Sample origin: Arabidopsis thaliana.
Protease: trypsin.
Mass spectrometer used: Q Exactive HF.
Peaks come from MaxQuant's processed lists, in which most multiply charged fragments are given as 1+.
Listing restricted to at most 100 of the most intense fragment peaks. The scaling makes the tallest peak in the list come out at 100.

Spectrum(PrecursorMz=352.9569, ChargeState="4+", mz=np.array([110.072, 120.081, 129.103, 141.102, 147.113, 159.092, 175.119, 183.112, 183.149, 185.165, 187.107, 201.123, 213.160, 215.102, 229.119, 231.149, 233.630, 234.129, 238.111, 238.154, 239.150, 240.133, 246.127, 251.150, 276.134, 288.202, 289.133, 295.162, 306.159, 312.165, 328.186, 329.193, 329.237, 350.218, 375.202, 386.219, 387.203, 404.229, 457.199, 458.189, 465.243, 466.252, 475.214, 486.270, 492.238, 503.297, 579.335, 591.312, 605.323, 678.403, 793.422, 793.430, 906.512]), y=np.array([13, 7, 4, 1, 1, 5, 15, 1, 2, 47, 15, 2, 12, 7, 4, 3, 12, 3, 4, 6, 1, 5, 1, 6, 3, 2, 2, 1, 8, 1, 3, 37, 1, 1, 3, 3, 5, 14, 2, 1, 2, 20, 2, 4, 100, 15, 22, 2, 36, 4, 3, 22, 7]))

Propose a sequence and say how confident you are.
{"KQFVIDVLHPGR": "99%"}

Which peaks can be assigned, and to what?
- 110.07: Imm-H
- 120.08: b2-H2O 2+
- 175.12: y1
- 185.17: internal-VI-CO
- 187.11: internal-DV-CO
- 201.12: internal-ID-CO
- 213.16: internal-VI
- 215.10: internal-DV
- 229.12: internal-ID
- 233.63: y4 2+
- 234.13: y4 2+ 13C
- 239.15: b2-H2O
- 240.13: b2-NH3
- 251.15: internal-LH
- 276.13: internal-QF
- 312.17: y3-NH3
- 328.19: internal-VID
- 329.19: y3
- 350.22: internal-VLH
- 375.20: internal-QFV
- 386.22: b3-H2O
- 387.20: b3-NH3
- 404.23: b3
- 465.24: internal-DVLH
- 466.25: y4
- 486.27: b4-NH3
- 503.30: b4
- 579.34: y5
- 678.40: y6
- 793.43: y7
- 906.51: y8

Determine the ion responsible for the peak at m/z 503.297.
m/z: 503.297 | Ion: b4 | Description: the first 4 residues (KQFV), charge 1+

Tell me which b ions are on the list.
b3 and b4.

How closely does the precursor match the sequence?
A theoretical m/z of 352.9569 puts the error at -0.1 ppm.